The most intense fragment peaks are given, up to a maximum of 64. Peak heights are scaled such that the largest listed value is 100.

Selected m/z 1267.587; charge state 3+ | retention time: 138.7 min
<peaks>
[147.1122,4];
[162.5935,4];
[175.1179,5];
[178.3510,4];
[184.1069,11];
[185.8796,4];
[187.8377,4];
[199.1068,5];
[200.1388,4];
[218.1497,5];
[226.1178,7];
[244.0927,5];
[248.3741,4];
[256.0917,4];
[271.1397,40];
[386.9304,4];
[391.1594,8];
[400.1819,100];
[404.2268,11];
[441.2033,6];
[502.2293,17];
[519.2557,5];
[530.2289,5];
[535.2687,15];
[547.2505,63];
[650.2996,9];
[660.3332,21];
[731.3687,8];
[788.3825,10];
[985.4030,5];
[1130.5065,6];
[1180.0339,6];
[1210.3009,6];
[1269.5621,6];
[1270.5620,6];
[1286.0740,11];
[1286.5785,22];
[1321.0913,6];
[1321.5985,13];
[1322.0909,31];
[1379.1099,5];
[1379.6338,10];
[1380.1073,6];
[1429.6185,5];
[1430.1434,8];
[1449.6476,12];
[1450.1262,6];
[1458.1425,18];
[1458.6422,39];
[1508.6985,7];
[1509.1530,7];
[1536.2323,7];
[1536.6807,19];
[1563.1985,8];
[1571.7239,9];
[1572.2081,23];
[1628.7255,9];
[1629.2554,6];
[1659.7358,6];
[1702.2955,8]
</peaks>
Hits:
* [Carbamidomethyl]-VNEFIAGVGTDAPDVEEENVFSRPSVGYDDMWAK: tentative
Peak labels: 147.1122 is y1, 200.1388 is y2-H2O, 218.1497 is y2, 244.0927 is int. NE, 271.1397 is b2, 391.1594 is int. NEF, 400.1819 is b3, 404.2268 is y3, 519.2557 is a4, 530.2289 is b4-NH3, 535.2687 is y4, 547.2505 is b4, 650.2996 is y5, 660.3332 is b5, 731.3687 is b6, 788.3825 is b7, 985.4030 is y8, 1321.0913 is y23^2+, 1321.5985 is y23^2+ M+1, 1322.0909 is y23^2+ M+2

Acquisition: Species sampled: Arabidopsis thaliana. The study determines the structure and flexibility of the plant TPLATE endocytic complex by integrative structural approaches including crosslinking mass spectrometry. Proteolysis was carried out with trypsin.